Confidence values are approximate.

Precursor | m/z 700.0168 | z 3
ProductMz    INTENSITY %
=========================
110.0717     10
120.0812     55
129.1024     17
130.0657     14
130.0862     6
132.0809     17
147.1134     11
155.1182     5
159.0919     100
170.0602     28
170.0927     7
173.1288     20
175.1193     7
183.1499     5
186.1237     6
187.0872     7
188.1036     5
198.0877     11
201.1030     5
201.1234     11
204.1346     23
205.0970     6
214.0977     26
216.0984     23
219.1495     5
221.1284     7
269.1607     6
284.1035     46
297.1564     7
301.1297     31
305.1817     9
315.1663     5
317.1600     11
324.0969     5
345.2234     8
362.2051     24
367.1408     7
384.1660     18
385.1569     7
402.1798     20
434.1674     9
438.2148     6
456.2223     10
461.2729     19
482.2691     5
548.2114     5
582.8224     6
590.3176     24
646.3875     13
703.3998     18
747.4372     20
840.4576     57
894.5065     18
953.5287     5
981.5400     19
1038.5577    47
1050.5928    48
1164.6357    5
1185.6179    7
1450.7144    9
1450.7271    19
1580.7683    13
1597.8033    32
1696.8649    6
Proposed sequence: WNTVFGNDNPIHIEVGTGK, 99%
PTMs: none
Formula: C94H140N26O29
Mass error: +0.3 ppm
Cleavages seen: 14 of 18
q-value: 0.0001
Neutral mass: 2097.029 Da
Residues whose order the peaks leave open: W1-N2, G6-D8, P10-I11
What each peak is:
- 110.0717: immonium H
- 120.0812: immonium F
- 129.1024: y1-H2O
- 130.0862: y1-NH3
- 147.1134: y1
- 159.0919: immonium W
- 173.1288: int(TV-CO)
- 186.1237: y2-H2O
- 188.1036: int(NT-CO)
- 198.0877: int(NT-H2O)
- 201.1234: int(TV)
- 204.1346: y2
- 205.0970: int(FG)
- 216.0984: int(NT)
- 284.1035: b2-NH3
- 297.1564: int(NTV-H2O)
- 301.1297: b2
- 305.1817: y3
- 315.1663: int(NTV)
- 362.2051: y4
- 384.1660: b3-H2O
- 402.1798: b3
- 434.1674: int(FGND)
- 461.2729: y5
- 582.8224: y11 2+
- 590.3176: y6
- 703.3998: y7
- 840.4576: y8
- 1050.5928: y10
- 1164.6357: y11
- 1450.7271: y14
- 1580.7683: y15-NH3
- 1597.8033: y15
- 1696.8649: y16

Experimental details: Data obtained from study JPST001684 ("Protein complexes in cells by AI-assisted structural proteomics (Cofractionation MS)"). The sample was obtained from Bacillus subtilis subsp. subtilis str. 168. Sample conditions: strain: 168. Digestion protease: trypsin. Measurements were performed with Q Exactive as the instrument.